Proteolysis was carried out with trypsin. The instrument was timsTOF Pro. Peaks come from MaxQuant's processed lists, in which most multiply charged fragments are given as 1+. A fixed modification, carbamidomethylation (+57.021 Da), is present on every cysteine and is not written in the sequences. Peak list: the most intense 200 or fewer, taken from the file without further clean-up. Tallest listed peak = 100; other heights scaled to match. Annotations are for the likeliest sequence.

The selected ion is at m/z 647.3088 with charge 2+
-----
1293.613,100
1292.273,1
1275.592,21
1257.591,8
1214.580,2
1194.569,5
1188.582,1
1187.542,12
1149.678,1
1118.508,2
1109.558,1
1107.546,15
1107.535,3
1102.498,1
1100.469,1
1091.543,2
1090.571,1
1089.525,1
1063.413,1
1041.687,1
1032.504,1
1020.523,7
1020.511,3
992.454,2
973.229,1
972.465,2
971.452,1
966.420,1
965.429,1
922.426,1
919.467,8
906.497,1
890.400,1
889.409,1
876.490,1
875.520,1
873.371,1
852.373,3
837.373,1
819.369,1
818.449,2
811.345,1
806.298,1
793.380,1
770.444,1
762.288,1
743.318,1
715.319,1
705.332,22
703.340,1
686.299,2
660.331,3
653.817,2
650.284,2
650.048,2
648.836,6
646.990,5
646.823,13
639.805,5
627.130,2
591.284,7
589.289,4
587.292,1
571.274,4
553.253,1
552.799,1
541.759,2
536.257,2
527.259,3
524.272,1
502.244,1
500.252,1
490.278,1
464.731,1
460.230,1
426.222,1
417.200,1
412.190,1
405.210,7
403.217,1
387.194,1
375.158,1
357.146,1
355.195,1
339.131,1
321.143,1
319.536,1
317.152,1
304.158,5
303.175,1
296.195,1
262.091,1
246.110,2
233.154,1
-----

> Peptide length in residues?
10 residues long.

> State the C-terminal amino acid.
Arginine, symbol R.

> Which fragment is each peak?
304.158 y2 | 405.210 y3 | 591.284 y4 | 705.332 y5 | 919.467 y6 | 460.230 y6++ | 1020.511 y7 | 1107.546 y8 | 375.158 b4 | 589.289 b5 | 889.409 b7 | 387.194 y3-H2O | 502.244 y7-NH3++ | 1089.525 y8-H2O | 357.146 b4-H2O | 571.274 b5-H2O | 686.299 b6-NH3 | 246.110 a3 | 1293.613 parent | 403.217 STK[hydroxyisobutyryl] internal

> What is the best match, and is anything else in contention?
ADSTK[hydroxyisobutyryl]NWTER
ID confidence: 90%

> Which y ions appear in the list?
y2, y3, y4, y5, y6, y7 and y8.

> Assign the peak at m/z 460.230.
The peak at m/z 460.230 is the ion y6++, which here means the last 6 residues (KNWTER), charge 2+.

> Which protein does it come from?
Endophilin-B2 (Sh3glb2, Q8R3V5), residues 46 to 55.